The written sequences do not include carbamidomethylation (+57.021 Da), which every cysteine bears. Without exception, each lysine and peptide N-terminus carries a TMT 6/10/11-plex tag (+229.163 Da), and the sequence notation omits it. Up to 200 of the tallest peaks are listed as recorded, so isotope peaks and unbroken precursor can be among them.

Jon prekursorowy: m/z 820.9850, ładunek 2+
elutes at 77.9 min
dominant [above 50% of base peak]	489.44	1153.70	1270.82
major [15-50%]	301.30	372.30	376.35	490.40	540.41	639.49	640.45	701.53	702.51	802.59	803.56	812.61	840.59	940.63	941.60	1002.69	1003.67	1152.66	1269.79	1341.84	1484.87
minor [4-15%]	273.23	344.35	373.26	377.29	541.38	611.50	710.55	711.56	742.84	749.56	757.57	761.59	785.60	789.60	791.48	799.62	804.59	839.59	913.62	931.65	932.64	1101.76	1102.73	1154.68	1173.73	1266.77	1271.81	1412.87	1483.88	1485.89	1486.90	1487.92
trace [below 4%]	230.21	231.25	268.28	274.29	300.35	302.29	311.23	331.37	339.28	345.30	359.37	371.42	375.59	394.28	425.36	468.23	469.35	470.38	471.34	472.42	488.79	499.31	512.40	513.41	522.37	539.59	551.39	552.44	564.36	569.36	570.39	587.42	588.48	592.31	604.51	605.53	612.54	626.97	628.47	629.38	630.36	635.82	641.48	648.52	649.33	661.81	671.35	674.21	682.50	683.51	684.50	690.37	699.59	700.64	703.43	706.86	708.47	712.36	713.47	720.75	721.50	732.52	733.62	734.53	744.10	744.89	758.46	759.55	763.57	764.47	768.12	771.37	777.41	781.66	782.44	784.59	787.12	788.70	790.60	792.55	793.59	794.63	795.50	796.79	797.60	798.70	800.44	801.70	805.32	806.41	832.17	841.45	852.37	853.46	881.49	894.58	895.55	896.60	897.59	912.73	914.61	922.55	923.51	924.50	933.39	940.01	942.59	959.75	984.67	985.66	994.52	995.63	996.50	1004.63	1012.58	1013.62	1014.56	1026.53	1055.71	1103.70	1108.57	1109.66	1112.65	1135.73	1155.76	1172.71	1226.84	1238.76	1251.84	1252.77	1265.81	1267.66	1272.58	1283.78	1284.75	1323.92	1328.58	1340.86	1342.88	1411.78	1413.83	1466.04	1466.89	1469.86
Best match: AAPAVAETPDIK (0.99)
Molecular formula: C68[13C]8H127N15[15N]2O22; Calculated mass: 1639.9551 Da; Share of listed intensity explained: 40%; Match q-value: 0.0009; Protein match: Small ribosomal subunit protein uS7 (RPS5, P46782); Protein's organism: Homo sapiens; Neutral mass: 1639.955 Da; Peptide ends: one end was not made by the enzyme; Residues the ladder does not order: none
Fragment assignments:
* 273.23 = a1
* 301.30 = b1
* 344.35 = a2
* 372.30 = b2
* 373.26 = b2+i
* 376.35 = y1
* 377.29 = y1+i
* 469.35 = b3
* 470.38 = b3+i
* 489.44 = y2
* 490.40 = y2+i
* 512.40 = a4
* 540.41 = b4
* 541.38 = b4+i
* 604.51 = y3
* 611.50 = a5
* 639.49 = b5
* 701.53 = y4
* 710.55 = b6
* 785.60 = y5-NH3
* 802.59 = y5
* 839.59 = b7
* 913.62 = y6-H2O
* 931.65 = y6
* 940.63 = b8
* 1002.69 = y7
* 1101.76 = y8
* 1152.66 = b10
* 1252.77 = y10-NH3
* 1265.81 = b11
* 1269.79 = y10
* 1340.86 = y11

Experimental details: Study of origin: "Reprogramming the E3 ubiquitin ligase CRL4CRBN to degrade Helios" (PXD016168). The sample was prepared from Homo sapiens. Sample details: run type: fraction series; strain: Jurkat; material: cells; health: T-cell acute lymphoblastic leukemia cell line; time: 4 hours; tmt channels: vehicle (DMSO) x3, ALV1 1 µM, ALV2 1 µM; fraction: 21. The protease used was trypsin. These are CID spectra acquired on Orbitrap Fusion Lumos. Fragment tolerance: 0.5 m/z.